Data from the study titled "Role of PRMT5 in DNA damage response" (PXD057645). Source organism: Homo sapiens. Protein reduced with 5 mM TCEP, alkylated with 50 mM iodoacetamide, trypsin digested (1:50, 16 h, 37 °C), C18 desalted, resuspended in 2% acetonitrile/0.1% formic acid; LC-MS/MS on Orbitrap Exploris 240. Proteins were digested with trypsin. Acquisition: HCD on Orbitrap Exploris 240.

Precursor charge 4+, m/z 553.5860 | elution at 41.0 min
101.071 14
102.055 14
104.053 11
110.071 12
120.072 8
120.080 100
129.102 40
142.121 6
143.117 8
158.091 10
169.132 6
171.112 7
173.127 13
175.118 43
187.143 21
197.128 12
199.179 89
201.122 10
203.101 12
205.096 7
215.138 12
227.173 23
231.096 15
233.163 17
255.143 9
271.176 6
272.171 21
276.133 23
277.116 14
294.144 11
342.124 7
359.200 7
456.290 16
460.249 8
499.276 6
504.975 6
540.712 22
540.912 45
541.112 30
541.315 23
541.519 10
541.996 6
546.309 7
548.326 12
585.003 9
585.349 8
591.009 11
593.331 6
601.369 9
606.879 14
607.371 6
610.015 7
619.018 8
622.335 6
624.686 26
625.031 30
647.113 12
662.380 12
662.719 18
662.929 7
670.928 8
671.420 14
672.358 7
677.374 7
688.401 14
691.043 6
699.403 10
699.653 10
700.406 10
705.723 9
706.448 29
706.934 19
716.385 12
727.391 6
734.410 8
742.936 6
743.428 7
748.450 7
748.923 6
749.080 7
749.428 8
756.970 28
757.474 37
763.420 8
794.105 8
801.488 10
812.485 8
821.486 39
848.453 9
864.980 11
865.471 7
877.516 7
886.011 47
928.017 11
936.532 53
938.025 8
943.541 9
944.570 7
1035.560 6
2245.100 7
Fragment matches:
m/z 175.118: y1 +R
m/z 606.879: y11++
m/z 670.928: y12++ +K
m/z 706.448: y13++ +A
m/z 756.970: y14++ +T
m/z 504.975: y14+++
m/z 821.486: y15++ +E
m/z 886.011: y16++ +E
m/z 591.009: y16+++
m/z 936.532: y17++ +T
m/z 624.686: y17+++
m/z 662.380: y18+++ +I
m/z 227.173: b2 +LI
m/z 699.403: b6
m/z 877.516: b16++
m/z 585.349: b16+++
m/z 158.091: y1-NH3
m/z 271.176: y2-NH3
m/z 748.450: y14-NH3++
m/z 812.485: y15-H2O++
m/z 928.017: y17-NH3++
m/z 548.326: b10-NH3++
m/z 199.179: a2
m/z 102.055: Imm-E
m/z 120.080: Imm-F
m/z 662.719: y18+++ iso1
m/z 757.474: y14++ iso1
Candidate: LIITEETAKIRPFAVAAVLR
Assignment confidence: 99%
Close rivals: none
PTMs: none
Elemental formula: C102H175N27O27
Theoretical neutral mass: 2210.3151 Da
Source protein: Phenylalanine--tRNA ligase beta subunit (FARSB, Q9NSD9)
Position in protein: 108-127
Protein's organism: Homo sapiens
Observed mass: 2210.315 Da